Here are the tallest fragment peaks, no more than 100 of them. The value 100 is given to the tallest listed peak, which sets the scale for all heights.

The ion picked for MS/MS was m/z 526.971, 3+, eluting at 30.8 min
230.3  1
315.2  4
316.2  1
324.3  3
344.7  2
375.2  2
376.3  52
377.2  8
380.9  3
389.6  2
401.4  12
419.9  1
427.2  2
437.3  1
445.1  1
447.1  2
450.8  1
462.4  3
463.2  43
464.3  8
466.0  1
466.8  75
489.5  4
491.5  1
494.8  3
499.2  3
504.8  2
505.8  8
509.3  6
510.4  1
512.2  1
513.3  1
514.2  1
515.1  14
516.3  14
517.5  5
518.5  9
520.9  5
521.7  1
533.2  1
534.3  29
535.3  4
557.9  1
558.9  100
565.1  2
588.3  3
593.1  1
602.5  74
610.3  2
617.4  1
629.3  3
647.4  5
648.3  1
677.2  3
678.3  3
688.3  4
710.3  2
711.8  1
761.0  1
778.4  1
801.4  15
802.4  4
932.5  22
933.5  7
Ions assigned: 376.3 (y1 +K(tmt)), 463.2 (y2 +S), 534.3 (y3 +A), 647.4 (y4 +I), 324.3 (y4++), 389.6 (y5++ +M), 516.3 (b3 +(tmt)-DGN), 688.3 (b5 +TA), 801.4 (b6 +L), 401.4 (b6++), 932.5 (b7 +M), 466.8 (b7++), 558.9 (b9++ +IA), 602.5 (b10++ +S), 499.2 (b3-NH3), 377.2 (y1 13C), 464.3 (y2 13C), 535.3 (y3 13C), 648.3 (y4 13C), 802.4 (b6 13C), 933.5 (b7 13C)
Likeliest peptide: (tmt)-DGNTALMIASK(tmt) (prob. 99%)
Elemental formula: C62[13C]8H121N15[15N]2O21S; Intensity explained: 81%; Bonds covered: 7 of 10; Protein match: Kinase D-interacting substrate of 220 kDa (KIDINS220, Q9ULH0); Location: 235-245; Organism: Homo sapiens; Measured neutral mass: 1577.891 Da; Order taken from the database: D1-N3, T4-A5

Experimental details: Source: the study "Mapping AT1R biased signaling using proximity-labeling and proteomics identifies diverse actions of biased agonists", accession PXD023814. The sample comes from Homo sapiens. Experimental condition: material: cells (streptavidin-enriched proximity-labeled proteins); genotype: doxycycline-inducible AT1R-APEX overexpression; extract: biotin-streptavidin enrichment; method: TMT multiplexed labeling, Orbitrap. Proteolysis was carried out with trypsin. Fragmented using CID. Fragments were measured at unit resolution, so match them within 0.5 m/z.